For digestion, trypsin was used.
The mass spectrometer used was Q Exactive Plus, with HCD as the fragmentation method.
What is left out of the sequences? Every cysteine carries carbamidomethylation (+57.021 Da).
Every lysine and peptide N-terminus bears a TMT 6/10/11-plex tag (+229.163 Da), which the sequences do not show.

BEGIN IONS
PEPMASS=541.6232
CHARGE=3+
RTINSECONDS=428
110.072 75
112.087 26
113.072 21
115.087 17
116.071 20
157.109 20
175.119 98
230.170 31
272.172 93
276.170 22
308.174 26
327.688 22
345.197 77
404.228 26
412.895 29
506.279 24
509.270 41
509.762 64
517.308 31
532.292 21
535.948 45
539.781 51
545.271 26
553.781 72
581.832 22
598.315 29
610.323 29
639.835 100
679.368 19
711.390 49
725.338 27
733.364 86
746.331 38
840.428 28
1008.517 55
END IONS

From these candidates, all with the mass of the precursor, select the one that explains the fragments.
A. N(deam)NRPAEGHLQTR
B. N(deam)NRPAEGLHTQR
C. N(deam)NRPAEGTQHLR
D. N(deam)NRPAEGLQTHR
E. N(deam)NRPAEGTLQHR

Result: A, N(deam)NRPAEGHLQTR. Count of matched b and y ions: 13 for A, 10 for B, 8 for C, 8 for D and 8 for E.

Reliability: 99%
Fragment matches: {"639.835": "y11^2", "175.119": "y1", "345.197": "b1", "110.072": "imm(H)", "553.781": "b8^2", "1008.517": "y9", "711.390": "y6", "535.948": "precursor-17^3", "230.170": "whole tag", "517.308": "y4", "598.315": "b3-17", "610.323": "b9^2", "840.428": "y7", "545.271": "b8-17^2", "404.228": "y3", "112.087": "imm(R-17)", "308.174": "b3^2", "276.170": "y2", "327.688": "y5^2", "157.109": "y1-18"}